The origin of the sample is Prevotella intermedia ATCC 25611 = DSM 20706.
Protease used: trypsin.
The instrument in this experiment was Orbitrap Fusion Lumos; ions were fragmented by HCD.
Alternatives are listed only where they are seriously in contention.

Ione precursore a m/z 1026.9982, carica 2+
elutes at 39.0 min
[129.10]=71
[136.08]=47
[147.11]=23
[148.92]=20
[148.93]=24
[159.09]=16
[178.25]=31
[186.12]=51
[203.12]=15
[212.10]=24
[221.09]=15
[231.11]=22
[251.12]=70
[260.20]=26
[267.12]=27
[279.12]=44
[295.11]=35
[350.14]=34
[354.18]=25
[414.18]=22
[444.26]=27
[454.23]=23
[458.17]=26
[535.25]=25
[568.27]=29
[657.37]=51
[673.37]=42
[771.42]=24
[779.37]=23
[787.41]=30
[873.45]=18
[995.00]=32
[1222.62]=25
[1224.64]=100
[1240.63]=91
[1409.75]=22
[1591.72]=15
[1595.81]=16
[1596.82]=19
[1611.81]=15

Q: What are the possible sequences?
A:
#1 M(+15.99)FYGEGKPQLDNPNWLK 0.99

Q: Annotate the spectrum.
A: 1224.64 y(10); 129.10 y(1)-H2O; 657.37 y(5); 136.08 Y immonium; 295.11 b(2); 350.14 YGE internal; 995.00 parent-CH4SO++; 568.27 PQLDN internal; 267.12 a(2); 458.17 b(3); 260.20 y(2); 771.42 y(6); 454.23 PQLD internal; 147.11 y(1); 231.11 b(2)-CH4SO; 1409.75 y(12); 1596.82 y(14) isotope; 1595.81 y(14); 159.09 W immonium

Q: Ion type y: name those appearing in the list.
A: y1, y2, y5, y6, y10, y12 and y14.

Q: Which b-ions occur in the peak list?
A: b2 and b3.